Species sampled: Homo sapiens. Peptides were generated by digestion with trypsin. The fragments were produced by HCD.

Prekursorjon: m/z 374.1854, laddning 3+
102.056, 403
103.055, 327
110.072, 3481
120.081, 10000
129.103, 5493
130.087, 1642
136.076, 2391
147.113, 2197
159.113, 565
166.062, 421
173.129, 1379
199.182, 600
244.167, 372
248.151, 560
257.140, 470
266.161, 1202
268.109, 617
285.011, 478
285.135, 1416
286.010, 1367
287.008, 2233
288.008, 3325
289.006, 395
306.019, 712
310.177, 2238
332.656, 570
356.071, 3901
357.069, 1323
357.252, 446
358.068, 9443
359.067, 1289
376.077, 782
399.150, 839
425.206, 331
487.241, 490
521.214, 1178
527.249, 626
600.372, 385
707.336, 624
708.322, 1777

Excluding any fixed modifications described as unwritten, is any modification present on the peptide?
Yes, it carries deamidation on N7.

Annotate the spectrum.
102.06 -> imm E; 110.07 -> imm H; 120.08 -> imm F; 129.10 -> y1-H2O; 130.09 -> y1-NH3; 136.08 -> imm Y; 147.11 -> y1; 257.14 -> a2; 285.14 -> b2; 310.18 -> y2; 399.15 -> internal PGEN(deam); 425.21 -> y3; 487.24 -> y8 2+; 708.32 -> y6

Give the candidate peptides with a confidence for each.
FHKPGEN(deam)YK
Confidence in the match: 99%